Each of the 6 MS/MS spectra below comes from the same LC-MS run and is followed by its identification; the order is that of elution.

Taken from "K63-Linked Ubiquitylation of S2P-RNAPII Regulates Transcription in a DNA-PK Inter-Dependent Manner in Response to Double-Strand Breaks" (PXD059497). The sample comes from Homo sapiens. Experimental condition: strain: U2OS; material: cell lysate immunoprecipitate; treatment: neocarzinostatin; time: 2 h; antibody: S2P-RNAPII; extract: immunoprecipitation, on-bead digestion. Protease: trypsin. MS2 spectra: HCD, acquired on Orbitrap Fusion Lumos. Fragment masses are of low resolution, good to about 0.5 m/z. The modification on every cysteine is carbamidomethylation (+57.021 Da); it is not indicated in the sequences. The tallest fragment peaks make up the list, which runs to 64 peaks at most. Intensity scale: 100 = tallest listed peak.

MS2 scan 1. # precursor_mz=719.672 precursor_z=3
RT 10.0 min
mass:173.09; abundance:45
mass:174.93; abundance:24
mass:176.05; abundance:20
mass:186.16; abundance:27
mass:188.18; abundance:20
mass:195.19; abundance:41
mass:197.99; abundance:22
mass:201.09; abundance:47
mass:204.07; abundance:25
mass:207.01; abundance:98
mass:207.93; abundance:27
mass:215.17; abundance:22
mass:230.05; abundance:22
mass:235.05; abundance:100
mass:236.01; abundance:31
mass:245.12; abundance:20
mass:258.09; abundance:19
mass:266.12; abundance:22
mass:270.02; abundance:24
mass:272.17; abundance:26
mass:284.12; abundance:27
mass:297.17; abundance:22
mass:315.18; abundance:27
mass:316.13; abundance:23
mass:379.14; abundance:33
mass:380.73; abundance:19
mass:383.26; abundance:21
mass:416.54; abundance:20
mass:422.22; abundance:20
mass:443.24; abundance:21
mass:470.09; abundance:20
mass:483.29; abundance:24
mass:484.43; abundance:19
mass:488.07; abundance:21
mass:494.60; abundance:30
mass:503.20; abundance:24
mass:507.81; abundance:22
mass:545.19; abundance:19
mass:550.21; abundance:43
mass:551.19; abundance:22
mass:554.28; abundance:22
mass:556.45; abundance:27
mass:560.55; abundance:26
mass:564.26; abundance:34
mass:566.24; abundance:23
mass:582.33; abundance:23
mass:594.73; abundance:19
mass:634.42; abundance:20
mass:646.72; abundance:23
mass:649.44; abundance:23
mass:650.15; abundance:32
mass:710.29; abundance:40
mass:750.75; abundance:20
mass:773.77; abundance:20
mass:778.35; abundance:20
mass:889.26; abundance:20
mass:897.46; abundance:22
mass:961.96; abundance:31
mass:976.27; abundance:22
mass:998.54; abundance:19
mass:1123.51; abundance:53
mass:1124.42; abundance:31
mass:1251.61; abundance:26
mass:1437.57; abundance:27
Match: YAEDIEGKQSEEEVKGSMK
Chance of being right: 90%
Not ruled out: nothing close
Fragment ions: 422.22 -> y4, 550.21 -> y5, 649.44 -> y6, 1123.51 -> y10, 1251.61 -> y11, 560.55 -> y15³⁺, 961.96 -> y17²⁺, 235.05 -> b2, 207.01 -> a2, 564.26 -> a5, 778.35 -> y7 or b7, 1124.42 -> y10 isotope

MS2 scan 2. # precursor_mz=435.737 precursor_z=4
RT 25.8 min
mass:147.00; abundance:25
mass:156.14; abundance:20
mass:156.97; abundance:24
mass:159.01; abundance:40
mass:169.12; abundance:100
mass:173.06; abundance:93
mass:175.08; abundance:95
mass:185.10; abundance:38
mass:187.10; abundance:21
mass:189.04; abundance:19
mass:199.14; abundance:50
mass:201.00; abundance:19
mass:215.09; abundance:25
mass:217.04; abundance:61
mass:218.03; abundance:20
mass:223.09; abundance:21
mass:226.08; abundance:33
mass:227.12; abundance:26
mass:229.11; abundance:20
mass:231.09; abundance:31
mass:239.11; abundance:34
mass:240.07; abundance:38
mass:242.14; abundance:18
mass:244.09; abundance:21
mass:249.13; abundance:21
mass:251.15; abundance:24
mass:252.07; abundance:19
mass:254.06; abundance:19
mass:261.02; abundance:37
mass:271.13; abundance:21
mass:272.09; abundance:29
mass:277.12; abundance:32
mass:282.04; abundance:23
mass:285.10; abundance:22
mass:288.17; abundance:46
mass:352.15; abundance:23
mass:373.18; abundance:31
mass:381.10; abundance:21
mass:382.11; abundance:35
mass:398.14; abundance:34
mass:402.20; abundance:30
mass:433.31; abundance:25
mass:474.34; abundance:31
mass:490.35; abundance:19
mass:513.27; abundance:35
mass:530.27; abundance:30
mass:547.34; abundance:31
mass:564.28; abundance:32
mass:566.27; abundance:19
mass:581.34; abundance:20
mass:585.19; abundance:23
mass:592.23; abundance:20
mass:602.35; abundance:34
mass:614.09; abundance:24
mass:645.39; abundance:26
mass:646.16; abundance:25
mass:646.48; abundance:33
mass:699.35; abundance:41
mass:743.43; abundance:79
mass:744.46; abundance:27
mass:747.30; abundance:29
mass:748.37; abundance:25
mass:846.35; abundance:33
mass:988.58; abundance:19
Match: IMGVLTHLDSFKHNK
Chance of being right: 98%
Not ruled out: nothing close
Fragment ions: 147.00 -> y1, 261.02 -> y2, 398.14 -> y3, 988.58 -> y8, 614.09 -> y10²⁺, 433.31 -> b8²⁺, 244.09 -> y2-NH3, 217.04 -> a2, 381.10 -> y3-NH3 or y6²⁺

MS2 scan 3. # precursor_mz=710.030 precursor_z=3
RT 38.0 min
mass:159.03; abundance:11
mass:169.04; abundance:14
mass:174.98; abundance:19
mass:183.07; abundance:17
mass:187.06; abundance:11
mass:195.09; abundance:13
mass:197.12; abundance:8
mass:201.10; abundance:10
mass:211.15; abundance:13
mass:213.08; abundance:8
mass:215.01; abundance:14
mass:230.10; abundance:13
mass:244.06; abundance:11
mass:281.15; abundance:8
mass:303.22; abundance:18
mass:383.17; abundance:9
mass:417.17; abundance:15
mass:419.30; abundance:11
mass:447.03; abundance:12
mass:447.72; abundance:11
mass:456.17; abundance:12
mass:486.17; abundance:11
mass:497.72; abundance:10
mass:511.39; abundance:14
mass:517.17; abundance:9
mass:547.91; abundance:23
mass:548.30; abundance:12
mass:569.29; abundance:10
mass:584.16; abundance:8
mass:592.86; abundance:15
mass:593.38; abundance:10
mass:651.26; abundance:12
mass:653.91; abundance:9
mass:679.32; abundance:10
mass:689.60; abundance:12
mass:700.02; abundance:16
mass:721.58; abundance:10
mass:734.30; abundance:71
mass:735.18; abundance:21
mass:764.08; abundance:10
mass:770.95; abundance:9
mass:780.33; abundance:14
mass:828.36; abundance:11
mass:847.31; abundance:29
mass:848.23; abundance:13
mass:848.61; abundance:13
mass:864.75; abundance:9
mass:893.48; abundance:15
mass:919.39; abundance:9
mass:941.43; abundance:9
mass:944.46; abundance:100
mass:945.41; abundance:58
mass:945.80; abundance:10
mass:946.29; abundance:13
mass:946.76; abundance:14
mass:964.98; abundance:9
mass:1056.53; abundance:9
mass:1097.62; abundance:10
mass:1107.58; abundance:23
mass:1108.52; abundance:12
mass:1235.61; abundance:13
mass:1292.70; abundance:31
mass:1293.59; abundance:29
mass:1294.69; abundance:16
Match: KTLLDQHGQYPIWMNQR
Chance of being right: 99%
Not ruled out: nothing close
Fragment ions: 174.98 -> y1, 303.22 -> y2, 417.17 -> y3, 548.30 -> y4, 734.30 -> y5, 847.31 -> y6, 944.46 -> y7, 1107.58 -> y8, 1235.61 -> y9, 1292.70 -> y10, 230.10 -> b2, 456.17 -> b4, 447.72 -> b8²⁺, 511.39 -> b9²⁺, 592.86 -> b10²⁺, 213.08 -> b2-NH3, 893.48 -> b8 or y14²⁺, 159.03 -> imm(W), 735.18 -> y5 isotope, 848.23 -> y6 isotope, 945.41 -> y7 isotope, 1108.52 -> y8 isotope, 1293.59 -> y10 isotope

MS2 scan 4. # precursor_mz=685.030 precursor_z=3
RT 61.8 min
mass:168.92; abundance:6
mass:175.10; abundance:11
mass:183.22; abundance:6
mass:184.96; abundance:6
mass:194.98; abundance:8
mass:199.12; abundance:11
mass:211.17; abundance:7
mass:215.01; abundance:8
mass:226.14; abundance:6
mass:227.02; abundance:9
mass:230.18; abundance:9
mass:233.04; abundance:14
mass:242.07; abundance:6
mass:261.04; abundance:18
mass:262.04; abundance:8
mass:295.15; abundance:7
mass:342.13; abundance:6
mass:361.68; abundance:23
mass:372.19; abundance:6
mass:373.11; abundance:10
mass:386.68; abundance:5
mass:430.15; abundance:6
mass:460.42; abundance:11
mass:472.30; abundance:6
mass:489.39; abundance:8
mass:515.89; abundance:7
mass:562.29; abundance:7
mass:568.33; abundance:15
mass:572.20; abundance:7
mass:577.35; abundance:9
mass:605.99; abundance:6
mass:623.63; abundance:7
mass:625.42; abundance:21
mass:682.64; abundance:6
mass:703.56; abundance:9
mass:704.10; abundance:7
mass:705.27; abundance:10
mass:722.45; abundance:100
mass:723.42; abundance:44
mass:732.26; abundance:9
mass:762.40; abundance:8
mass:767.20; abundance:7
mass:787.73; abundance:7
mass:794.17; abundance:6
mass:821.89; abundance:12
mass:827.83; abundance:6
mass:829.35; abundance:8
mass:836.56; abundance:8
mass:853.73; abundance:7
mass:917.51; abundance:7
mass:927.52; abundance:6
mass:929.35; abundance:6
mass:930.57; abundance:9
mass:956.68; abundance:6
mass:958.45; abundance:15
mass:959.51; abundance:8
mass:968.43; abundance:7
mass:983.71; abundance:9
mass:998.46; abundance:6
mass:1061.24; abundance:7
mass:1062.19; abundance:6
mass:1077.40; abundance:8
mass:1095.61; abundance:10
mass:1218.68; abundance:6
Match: LLKGGSESGEPYIPGVFFR
Chance of being right: 99%
Not ruled out: nothing close
Fragment ions: 175.10 -> y1, 568.33 -> y4, 625.42 -> y5, 722.45 -> y6, 361.68 -> y6²⁺, 998.46 -> y8, 1095.61 -> y9, 821.89 -> y15²⁺, 386.68 -> b8²⁺, 829.35 -> b9, 958.45 -> b10, 1218.68 -> b12, 199.12 -> a2, 723.42 -> y6 isotope, 959.51 -> b10 isotope

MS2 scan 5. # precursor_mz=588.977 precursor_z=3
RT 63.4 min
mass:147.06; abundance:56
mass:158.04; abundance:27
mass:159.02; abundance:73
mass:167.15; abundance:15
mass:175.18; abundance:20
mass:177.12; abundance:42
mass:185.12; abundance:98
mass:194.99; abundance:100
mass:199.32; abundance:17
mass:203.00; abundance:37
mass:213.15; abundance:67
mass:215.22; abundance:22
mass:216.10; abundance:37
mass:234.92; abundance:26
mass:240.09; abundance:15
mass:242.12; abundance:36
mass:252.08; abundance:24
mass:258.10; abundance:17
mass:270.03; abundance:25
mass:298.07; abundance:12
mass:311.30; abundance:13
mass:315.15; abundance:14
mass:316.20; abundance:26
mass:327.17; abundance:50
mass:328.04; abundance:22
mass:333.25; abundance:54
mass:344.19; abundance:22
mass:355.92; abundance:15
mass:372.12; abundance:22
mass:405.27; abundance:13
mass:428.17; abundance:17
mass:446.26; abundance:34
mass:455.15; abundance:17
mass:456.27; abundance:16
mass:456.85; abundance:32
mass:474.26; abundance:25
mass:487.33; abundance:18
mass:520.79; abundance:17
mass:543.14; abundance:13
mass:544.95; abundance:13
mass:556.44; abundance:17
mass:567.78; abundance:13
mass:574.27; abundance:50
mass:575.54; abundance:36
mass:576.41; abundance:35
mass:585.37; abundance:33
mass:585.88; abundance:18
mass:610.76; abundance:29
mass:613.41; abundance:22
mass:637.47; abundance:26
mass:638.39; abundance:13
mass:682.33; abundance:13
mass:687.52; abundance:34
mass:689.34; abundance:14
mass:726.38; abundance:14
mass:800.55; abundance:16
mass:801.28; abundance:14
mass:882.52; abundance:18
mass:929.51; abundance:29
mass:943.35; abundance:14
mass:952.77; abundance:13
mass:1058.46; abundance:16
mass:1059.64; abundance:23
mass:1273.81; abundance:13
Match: ETGGFSQEELLKIWK
Chance of being right: 99%
Not ruled out: nothing close
Fragment ions: 147.06 -> y1, 333.25 -> y2, 167.15 -> y2²⁺, 446.26 -> y3, 574.27 -> y4, 687.52 -> y5, 344.19 -> y5²⁺, 800.55 -> y6, 929.51 -> y7, 1058.46 -> y8, 1273.81 -> y10, 637.47 -> y10²⁺, 315.15 -> y2-H2O, 316.20 -> y2-NH3, 428.17 -> y3-H2O, 213.15 -> b2-H2O, 270.03 -> b3-H2O, 327.17 -> b4-H2O, 203.00 -> a2, 159.02 -> imm(W)

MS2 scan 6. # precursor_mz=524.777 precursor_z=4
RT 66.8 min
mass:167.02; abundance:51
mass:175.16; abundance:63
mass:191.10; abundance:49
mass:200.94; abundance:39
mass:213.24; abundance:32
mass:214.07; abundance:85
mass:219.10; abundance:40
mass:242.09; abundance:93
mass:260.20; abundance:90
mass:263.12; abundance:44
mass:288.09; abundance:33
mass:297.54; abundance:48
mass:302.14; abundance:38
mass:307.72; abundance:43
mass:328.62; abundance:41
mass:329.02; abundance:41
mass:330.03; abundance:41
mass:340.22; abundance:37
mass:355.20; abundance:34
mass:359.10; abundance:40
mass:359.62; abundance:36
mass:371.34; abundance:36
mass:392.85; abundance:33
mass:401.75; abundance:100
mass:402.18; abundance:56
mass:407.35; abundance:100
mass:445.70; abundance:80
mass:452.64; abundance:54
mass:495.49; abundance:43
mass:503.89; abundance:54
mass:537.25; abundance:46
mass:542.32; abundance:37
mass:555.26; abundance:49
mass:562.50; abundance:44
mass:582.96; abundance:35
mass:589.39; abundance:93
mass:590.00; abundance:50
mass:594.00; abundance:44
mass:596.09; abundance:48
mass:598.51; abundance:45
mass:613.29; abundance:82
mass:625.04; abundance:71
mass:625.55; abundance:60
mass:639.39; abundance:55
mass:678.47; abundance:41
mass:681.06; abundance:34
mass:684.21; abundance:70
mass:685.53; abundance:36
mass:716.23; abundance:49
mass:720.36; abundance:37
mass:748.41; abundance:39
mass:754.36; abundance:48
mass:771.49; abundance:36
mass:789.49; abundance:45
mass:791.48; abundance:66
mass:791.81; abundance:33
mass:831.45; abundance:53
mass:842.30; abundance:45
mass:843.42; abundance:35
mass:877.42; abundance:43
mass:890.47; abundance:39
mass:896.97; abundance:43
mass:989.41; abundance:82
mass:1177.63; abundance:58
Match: QMIKEAFAGDDVIRDFLK
Chance of being right: 90%
Not ruled out: nothing close
Fragment ions: 260.20 -> y2, 407.35 -> y3, 678.47 -> y5, 791.48 -> y6, 890.47 -> y7, 1177.63 -> y10, 589.39 -> y10²⁺, 625.04 -> y11²⁺